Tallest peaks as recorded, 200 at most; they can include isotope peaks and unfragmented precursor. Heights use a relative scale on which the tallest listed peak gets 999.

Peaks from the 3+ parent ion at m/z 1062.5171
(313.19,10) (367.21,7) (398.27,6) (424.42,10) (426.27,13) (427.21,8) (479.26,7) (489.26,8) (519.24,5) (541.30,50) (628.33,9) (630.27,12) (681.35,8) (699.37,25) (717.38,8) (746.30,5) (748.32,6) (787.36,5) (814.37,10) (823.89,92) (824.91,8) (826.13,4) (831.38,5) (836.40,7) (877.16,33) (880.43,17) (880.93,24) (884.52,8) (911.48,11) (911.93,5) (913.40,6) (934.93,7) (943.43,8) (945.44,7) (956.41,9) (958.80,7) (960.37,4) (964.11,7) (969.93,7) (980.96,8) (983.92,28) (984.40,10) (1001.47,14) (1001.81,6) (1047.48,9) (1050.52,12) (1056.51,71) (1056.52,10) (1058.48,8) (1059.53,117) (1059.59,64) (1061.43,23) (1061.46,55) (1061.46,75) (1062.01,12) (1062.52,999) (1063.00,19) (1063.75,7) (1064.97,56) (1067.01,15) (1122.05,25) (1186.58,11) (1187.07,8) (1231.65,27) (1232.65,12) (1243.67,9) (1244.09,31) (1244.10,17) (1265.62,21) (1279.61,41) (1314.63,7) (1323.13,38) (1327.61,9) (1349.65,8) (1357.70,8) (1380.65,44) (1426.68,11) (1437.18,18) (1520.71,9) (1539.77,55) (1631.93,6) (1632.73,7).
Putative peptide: ALQLDSADENNGVVIPEVHNSHEVENLDK
Confidence in the match: probable
Modified residues: none | Molecular formula: C134H213N39O51 | Calculated monoisotopic mass: 3184.5273 Da | Measured neutral mass: 3184.529 Da | Order not shown by the fragments: A1-Q3, N10-V13, P16-E23, V24-E25, N26-K29
Annotation: 489.26 = y4, 717.38 = y6, 823.89 = y14(2+), 880.43 = y15(2+), 1122.05 = y20(2+), 1186.58 = y21(2+), 1244.09 = y22(2+), 1279.61 = y23(2+), 1323.13 = y24(2+), 1380.65 = y25(2+), 1437.18 = y26(2+), 313.19 = b3, 426.27 = b4, 541.30 = b5, 628.33 = b6, 699.37 = b7, 943.43 = b9, 1327.61 = b13, 1426.68 = b14, 1539.77 = b15, 1056.52 = y19-NH3(2+), 681.35 = b7-H2O, 1056.51 = precursor-H2O(3+), 1062.52 = precursor(3+), 880.93 = y15(2+) 13C

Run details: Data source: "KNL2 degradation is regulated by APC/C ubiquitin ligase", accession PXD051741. Source species: Arabidopsis thaliana. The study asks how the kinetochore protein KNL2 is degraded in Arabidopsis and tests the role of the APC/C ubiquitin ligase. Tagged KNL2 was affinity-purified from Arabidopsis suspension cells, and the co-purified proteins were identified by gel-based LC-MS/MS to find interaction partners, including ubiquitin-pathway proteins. The sample: extract: IgG bead affinity purification, in-gel tryptic digest. Protein digestion was performed with trypsin. What were the spectra measured on? maXis.